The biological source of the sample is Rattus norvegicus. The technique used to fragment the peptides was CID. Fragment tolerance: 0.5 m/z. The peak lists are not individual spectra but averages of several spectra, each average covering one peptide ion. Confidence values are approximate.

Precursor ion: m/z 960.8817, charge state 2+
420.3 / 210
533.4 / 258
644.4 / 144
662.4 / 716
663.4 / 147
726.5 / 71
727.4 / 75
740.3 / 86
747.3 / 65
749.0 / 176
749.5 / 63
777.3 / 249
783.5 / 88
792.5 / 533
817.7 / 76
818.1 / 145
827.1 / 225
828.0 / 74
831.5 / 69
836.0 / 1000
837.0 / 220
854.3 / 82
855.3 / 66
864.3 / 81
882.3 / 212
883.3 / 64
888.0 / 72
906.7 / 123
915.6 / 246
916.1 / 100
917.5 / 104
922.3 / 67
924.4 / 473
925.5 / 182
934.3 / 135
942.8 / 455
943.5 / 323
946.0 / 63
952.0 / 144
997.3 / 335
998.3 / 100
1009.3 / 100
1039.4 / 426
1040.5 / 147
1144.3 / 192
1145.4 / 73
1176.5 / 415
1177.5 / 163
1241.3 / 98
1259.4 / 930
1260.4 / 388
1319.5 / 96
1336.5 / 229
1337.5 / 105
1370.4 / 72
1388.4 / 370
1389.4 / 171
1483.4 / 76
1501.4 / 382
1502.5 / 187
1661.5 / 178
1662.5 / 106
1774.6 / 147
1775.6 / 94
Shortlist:
#1 SYSSC[Carbamidomethyl]C[Carbamidomethyl]HDFDELC[Carbamidomethyl]LK | secure
Modifications: carbamidomethylation on C5, carbamidomethylation on C6 and carbamidomethylation on C13 | Intensity explained: 77% | Backbone bonds with an ion: 14 of 14
Fragment ions:
420.3 / 210 "y3"
533.4 / 258 "y4"
644.4 / 144 "?"
662.4 / 716 "y5"
663.4 / 147 "y5 iso1"
726.5 / 71 "?"
727.4 / 75 "?"
740.3 / 86 "?"
747.3 / 65 "?"
749.0 / 176 "y11^2"
749.5 / 63 "?"
777.3 / 249 "y6"
783.5 / 88 "y12-H2O^2"
792.5 / 533 "y12^2"
817.7 / 76 "?"
818.1 / 145 "?"
827.1 / 225 "?"
828.0 / 74 "?"
831.5 / 69 "b13^2"
836.0 / 1000 "y13^2"
837.0 / 220 "?"
854.3 / 82 "?"
855.3 / 66 "?"
864.3 / 81 "b7-H2O"
882.3 / 212 "b7"
883.3 / 64 "b7 iso1"
888.0 / 72 "b14^2"
906.7 / 123 "?"
915.6 / 246 "?"
916.1 / 100 "?"
917.5 / 104 "y14^2"
922.3 / 67 "?"
924.4 / 473 "y7"
925.5 / 182 "y7 iso1"
934.3 / 135 "?"
942.8 / 455 "?"
943.5 / 323 "?"
946.0 / 63 "?"
952.0 / 144 "precursor-H2O^2"
997.3 / 335 "b8"
998.3 / 100 "b8 iso1"
1009.3 / 100 "?"
1039.4 / 426 "y8"
1040.5 / 147 "y8 iso1"
1144.3 / 192 "b9"
1145.4 / 73 "b9 iso1"
1176.5 / 415 "y9"
1177.5 / 163 "y9 iso1"
1241.3 / 98 "b10-H2O"
1259.4 / 930 "b10"
1260.4 / 388 "b10 iso1"
1319.5 / 96 "y10-NH3"
1336.5 / 229 "y10"
1337.5 / 105 "y10 iso1"
1370.4 / 72 "b11-H2O"
1388.4 / 370 "b11"
1389.4 / 171 "b11 iso1"
1483.4 / 76 "b12-H2O"
1501.4 / 382 "b12"
1502.5 / 187 "b12 iso1"
1661.5 / 178 "b13"
1662.5 / 106 "b13 iso1"
1774.6 / 147 "b14"
1775.6 / 94 "b14 iso1"